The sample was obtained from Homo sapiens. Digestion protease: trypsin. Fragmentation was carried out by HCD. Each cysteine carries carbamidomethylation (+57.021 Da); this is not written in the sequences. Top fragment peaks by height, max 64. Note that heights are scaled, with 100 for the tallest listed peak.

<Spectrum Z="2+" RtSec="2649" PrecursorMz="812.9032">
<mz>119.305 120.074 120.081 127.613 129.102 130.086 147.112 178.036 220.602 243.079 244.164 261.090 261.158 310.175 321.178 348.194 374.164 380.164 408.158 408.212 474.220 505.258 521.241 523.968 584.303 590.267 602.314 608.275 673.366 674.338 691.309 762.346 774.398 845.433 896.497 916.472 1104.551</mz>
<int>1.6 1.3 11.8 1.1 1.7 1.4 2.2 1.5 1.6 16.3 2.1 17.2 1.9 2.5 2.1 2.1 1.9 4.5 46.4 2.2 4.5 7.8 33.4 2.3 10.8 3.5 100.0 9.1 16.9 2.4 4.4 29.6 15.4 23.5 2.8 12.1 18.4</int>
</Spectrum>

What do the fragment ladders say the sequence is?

Charge 2+ and m/z 812.9032 put the neutral mass of the precursor at 1623.792 Da.

y series, C-terminal residue first, counted from water plus a proton (19.018):
y1 147.112: +128.094 = K
y3 321.178: +174.066 = perhaps S + S
y4 408.212: +87.034 = S
y5 505.258: +97.046 = P
y6 602.314: +97.056 = P
y8 774.398: +172.084 = a gap that may be A + T (this step gives no order)
y9 845.433: +71.035 = A
y10 916.472: +71.039 = A
y12 1104.551: +188.079 = a gap that may be G + M, or S + T (this step gives no order)
Going from the last y ion to the whole peptide (MH+): 520.25 = a gap, left open

b-ion series, N-terminus onward, starting at 1.007 (a proton):
b2 261.090: +260.083 = a gap that may be E + M (this step gives no order)
b3 408.158: +147.068 = F
b4 521.241: +113.083 = L/I
b5 608.275: +87.034 = S

Given the precursor mass, the b ion at 608.275 and the y ion at 916.472 break bonds that are 101.06 apart: T

These steps get as far as (260.083 Da)FLSTAA(172.084 Da)PPS(174.066 Da)K, leaving the gaps open. Leu and Ile weigh the same, so both are written L.

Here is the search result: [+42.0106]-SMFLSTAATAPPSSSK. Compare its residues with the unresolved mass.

[+42.0106]-SM weighs 260.083, for the gap of 260.083.
TA weighs 172.085, for the gap of 172.084.
SS weighs 174.064, for the gap of 174.066.
The peptide's calculated mass is 1623.781 Da.

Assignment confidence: 90%
Interpreted peaks: 120.081 is imm. F; 129.102 is y1-18; 130.086 is y1-17; 147.112 is y1; 243.079 is b2-18; 261.090 is b2; 261.158 is FL internal; 321.178 is y3; 380.164 is a3; 408.158 is b3; 408.212 is y4; 505.258 is y5; 521.241 is b4; 584.303 is y6-18; 590.267 is b5-18; 602.314 is y6; 608.275 is b5; 674.338 is y14-17^2+; 691.309 is b6-18; 762.346 is b7-18; 774.398 is y8; 845.433 is y9; 916.472 is y10; 1104.551 is y12